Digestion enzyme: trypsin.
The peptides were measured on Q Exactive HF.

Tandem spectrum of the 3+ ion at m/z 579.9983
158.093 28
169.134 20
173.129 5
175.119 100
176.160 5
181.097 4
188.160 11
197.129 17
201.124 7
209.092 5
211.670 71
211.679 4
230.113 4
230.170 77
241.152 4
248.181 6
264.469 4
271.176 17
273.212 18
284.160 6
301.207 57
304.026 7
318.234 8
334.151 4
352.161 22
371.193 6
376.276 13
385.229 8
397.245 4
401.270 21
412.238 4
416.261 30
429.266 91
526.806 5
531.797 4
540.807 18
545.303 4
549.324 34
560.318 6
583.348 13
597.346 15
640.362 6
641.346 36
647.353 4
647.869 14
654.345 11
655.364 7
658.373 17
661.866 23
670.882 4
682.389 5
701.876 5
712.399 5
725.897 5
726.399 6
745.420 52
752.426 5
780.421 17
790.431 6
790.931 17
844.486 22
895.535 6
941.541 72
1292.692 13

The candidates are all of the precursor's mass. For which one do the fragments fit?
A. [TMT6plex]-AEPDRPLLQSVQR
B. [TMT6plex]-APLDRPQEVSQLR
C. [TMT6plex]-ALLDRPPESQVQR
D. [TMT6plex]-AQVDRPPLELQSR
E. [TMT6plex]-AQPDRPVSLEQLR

Best fit: E

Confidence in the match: secure, 99%
Peaks accounted for:
| m/z | ion |
|---|---|
| 158.09 | y1-NH3 |
| 169.13 | PV-CO internal |
| 173.13 | SL-CO internal |
| 175.12 | y1 |
| 197.13 | PV internal |
| 201.12 | SL internal |
| 230.17 | intact tag |
| 271.18 | y2-NH3 |
| 273.21 | a1 |
| 284.16 | PVS internal |
| 301.21 | b1 |
| 371.19 | LEQ internal |
| 397.25 | PVSL internal |
| 401.27 | a2 |
| 412.24 | b2-NH3 |
| 416.26 | y3 |
| 429.27 | b2 |
| 531.80 | b8-H2O(2+) |
| 540.81 | b8(2+) |
| 545.30 | y4 |
| 549.32 | y9(2+) |
| 597.35 | b9(2+) |
| 641.35 | b4 |
| 654.35 | PVSLEQ internal |
| 655.36 | y11(2+) |
| 661.87 | b10(2+) |
| 725.90 | b11(2+) |
| 726.40 | b11(2+) M+1 |
| 745.42 | y6 |
| 780.42 | b5-NH3 |
| 844.49 | y7 |
| 941.54 | y8 |
| 1292.69 | y11-NH3 |